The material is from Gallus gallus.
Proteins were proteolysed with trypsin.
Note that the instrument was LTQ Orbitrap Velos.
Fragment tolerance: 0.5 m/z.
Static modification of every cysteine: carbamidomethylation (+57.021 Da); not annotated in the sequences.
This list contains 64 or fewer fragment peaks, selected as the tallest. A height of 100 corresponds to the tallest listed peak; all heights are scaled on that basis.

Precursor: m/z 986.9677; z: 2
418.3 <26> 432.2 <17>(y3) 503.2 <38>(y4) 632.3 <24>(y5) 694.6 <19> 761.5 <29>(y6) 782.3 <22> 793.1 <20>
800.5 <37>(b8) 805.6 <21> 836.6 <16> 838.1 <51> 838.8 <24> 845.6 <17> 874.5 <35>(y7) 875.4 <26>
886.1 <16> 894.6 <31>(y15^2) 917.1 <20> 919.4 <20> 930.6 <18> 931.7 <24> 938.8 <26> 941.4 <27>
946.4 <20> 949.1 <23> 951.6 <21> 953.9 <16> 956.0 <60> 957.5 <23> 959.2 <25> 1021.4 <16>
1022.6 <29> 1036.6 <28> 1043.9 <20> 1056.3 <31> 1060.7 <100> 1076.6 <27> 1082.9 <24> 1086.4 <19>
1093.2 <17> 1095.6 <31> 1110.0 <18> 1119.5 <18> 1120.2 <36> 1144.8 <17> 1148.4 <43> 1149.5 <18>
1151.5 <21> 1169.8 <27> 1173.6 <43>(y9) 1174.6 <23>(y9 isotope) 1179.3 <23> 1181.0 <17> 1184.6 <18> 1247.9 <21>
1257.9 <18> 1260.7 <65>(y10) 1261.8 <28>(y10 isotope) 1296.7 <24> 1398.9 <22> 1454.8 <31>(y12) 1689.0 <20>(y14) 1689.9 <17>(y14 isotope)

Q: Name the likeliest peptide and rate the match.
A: NAVSFGHSWILEEAPCR (99%)

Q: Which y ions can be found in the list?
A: y3, y4, y5, y6, y7, y9, y10, y12, y14 and y15.

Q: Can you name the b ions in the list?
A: b8.

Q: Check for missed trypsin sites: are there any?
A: Zero missed sites.